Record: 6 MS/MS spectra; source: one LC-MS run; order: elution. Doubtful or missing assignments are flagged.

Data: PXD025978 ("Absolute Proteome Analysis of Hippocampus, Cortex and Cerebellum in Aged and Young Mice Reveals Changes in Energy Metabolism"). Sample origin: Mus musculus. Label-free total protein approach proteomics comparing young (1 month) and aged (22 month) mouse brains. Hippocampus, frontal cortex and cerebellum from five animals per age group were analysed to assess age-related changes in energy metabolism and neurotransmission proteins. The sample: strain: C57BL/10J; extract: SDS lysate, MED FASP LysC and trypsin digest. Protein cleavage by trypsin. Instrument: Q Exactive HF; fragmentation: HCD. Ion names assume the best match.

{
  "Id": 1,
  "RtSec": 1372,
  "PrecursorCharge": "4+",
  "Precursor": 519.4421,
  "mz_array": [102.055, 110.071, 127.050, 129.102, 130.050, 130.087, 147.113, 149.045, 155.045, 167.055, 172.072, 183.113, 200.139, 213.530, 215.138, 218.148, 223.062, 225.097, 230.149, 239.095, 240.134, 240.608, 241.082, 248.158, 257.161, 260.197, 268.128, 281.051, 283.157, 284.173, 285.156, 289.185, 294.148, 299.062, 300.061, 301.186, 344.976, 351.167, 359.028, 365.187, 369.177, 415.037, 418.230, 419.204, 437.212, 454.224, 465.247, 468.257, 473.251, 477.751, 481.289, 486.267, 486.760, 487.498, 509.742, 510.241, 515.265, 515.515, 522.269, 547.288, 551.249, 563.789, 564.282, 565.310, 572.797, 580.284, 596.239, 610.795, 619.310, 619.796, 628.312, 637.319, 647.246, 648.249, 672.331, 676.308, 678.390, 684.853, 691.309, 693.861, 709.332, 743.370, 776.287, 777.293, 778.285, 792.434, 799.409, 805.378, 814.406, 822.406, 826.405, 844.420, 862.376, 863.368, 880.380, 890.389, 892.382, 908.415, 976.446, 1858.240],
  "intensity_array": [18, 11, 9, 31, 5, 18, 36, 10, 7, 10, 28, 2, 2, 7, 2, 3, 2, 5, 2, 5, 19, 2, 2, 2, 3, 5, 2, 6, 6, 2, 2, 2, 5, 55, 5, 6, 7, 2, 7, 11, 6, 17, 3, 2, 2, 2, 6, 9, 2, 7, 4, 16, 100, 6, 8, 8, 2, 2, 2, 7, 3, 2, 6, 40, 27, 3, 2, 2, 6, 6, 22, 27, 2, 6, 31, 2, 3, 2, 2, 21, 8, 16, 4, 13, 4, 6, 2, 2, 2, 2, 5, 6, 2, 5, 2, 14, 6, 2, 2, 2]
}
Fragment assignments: no ion series assigned
Top hit: not identified
A peptide near this m/z would explain some peaks: GNIETNHNLPPSHK [z=3] - 147.113 [y1]; 172.072 [b2]; 284.173 [y2]; 285.156 [b3]; 468.257 [y4]; 565.310 [y5]; 678.390 [y6]; 792.434 [y7]

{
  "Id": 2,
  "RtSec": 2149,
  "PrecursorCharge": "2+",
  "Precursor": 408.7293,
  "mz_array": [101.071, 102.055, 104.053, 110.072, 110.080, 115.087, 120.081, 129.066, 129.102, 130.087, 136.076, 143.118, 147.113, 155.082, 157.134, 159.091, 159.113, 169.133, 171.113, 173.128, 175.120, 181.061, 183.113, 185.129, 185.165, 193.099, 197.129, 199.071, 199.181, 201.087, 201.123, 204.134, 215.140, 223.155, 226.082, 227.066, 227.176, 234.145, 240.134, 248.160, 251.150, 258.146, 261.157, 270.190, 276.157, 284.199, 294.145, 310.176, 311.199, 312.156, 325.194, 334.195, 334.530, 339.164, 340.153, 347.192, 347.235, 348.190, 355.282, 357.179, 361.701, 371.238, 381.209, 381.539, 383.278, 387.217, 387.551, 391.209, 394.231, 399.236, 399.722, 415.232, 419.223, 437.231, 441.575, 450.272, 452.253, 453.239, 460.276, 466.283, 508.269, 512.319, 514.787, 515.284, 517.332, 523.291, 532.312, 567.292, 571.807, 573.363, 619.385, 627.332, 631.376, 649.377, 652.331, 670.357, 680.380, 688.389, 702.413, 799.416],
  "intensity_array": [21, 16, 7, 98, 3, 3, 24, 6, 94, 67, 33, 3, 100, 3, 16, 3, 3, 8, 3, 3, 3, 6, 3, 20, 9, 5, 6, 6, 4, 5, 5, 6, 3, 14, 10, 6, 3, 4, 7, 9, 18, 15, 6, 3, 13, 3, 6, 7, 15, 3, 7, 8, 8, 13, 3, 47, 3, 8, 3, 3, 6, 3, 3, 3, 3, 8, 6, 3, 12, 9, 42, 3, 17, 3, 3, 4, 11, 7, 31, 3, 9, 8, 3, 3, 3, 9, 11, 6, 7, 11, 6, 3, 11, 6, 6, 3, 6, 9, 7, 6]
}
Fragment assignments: 147.113 [y1 +K]; 276.157 [y2 +E]; 347.192 [y3 +A]; 460.276 [y4 +L]; 573.363 [y5 +L]; 688.389 [y6 +D]; 357.179 [b3 +QDL]; 129.102 [y1-H2O]; 130.087 [y1-NH3]; 258.146 [y2-H2O]; 226.082 [b2-H2O]; 227.066 [b2-NH3]; 339.164 [b3-H2O]; 340.153 [b3-NH3]; 452.253 [b4-H2O]; 453.239 [b4-NH3]; 523.291 [b5-H2O]; 652.331 [b6-H2O]; 101.071 [a1]; 399.722 [prec-H2O++]; 102.055 [immonium E]
Top hit: QDLLAEK
Confidence in the match: 98%
Also possible: -
PTMs: none
Chemical formula: C35H61N9O13
Monoisotopic mass: 815.4389 Da
From protein: Guanine nucleotide-binding protein G(s) subunit alpha isoforms XLas (Gnas, Q6R0H7)
Taxon: Mus musculus
Order taken from the database: none

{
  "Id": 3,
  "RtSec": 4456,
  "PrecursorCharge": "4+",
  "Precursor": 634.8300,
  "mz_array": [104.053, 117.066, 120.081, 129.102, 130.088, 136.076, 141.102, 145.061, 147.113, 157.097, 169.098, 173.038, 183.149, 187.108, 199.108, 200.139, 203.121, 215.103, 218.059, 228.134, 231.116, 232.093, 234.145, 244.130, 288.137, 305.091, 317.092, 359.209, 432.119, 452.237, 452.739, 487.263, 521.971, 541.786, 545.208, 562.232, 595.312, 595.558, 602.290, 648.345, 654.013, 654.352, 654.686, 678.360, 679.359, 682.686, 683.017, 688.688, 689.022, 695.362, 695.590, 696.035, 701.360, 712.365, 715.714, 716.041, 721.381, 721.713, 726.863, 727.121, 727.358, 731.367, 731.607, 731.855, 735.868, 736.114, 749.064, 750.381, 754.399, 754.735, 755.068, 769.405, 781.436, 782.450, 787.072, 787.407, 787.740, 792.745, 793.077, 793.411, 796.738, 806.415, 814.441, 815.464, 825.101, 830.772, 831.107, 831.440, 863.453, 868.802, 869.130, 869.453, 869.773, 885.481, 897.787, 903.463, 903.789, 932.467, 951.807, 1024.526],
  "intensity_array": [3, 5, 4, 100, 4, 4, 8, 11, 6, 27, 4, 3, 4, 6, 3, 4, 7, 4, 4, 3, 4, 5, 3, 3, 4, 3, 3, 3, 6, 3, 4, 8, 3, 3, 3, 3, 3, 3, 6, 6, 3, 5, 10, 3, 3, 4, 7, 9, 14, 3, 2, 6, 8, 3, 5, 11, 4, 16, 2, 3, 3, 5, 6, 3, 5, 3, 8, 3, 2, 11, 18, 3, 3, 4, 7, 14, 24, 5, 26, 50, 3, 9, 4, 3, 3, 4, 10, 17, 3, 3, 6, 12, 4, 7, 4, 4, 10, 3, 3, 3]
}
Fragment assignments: no ion series assigned
Top hit: no reliable match

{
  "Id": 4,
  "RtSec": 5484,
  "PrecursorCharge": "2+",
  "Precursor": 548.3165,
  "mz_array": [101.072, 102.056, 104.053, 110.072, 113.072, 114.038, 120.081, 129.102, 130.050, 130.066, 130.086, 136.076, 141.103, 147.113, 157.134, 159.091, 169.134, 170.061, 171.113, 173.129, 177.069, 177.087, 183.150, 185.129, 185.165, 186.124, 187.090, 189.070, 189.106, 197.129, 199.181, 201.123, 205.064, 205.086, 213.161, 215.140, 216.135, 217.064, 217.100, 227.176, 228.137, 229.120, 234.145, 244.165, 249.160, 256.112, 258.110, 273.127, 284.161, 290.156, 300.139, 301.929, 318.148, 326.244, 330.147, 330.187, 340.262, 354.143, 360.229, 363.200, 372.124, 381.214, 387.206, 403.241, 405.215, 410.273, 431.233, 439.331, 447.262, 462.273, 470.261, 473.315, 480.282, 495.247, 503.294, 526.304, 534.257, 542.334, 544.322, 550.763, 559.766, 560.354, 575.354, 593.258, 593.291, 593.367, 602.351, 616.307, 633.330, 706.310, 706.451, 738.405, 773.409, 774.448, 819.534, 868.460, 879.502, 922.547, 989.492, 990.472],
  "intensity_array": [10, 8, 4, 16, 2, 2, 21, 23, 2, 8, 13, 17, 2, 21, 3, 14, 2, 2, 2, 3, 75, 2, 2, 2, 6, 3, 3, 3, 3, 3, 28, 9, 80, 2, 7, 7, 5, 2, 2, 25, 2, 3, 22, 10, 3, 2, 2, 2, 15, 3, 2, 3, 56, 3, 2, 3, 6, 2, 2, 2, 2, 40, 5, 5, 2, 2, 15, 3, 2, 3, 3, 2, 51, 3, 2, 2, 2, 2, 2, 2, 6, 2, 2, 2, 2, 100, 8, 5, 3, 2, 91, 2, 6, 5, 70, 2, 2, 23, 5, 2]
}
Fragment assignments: no ion series assigned
Top hit: not identified

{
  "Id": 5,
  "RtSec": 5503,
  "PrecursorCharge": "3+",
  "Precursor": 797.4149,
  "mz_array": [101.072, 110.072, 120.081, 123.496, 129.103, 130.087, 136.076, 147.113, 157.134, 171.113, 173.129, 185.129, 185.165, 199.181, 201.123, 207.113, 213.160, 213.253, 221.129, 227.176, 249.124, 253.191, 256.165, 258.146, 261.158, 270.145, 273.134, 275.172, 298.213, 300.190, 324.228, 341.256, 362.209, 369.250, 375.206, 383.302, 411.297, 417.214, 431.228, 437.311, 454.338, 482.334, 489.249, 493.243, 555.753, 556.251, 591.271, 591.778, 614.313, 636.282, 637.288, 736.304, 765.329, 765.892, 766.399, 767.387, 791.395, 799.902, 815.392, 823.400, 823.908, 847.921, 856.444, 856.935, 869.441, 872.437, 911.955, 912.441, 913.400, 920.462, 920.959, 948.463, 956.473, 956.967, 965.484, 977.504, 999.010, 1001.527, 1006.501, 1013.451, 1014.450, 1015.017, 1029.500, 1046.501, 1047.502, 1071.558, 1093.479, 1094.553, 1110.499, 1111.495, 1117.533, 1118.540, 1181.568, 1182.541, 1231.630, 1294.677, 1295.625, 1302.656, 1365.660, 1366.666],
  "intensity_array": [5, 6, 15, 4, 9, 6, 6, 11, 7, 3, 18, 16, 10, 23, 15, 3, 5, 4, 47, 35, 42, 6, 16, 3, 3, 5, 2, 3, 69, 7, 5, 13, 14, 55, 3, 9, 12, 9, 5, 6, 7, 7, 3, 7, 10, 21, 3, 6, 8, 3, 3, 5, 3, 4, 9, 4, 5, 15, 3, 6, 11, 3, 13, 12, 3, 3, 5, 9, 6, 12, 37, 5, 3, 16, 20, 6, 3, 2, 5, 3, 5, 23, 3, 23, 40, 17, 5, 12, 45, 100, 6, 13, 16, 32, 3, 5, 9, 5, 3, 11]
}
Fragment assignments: no ion series assigned
Top hit: unknown

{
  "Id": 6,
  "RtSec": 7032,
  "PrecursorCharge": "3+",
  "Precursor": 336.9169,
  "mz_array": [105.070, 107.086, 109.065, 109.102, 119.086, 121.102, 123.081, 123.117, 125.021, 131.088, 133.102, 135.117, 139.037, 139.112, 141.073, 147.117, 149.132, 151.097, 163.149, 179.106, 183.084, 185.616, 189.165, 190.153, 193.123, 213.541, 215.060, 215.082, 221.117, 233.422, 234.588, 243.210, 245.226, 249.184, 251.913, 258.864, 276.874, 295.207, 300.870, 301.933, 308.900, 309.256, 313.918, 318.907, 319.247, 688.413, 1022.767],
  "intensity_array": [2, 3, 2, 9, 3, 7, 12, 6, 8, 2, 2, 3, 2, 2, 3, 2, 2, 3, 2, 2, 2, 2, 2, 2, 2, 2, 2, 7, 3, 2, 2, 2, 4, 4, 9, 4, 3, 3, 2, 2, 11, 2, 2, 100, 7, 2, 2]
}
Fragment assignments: no ion series assigned
Top hit: no reliable match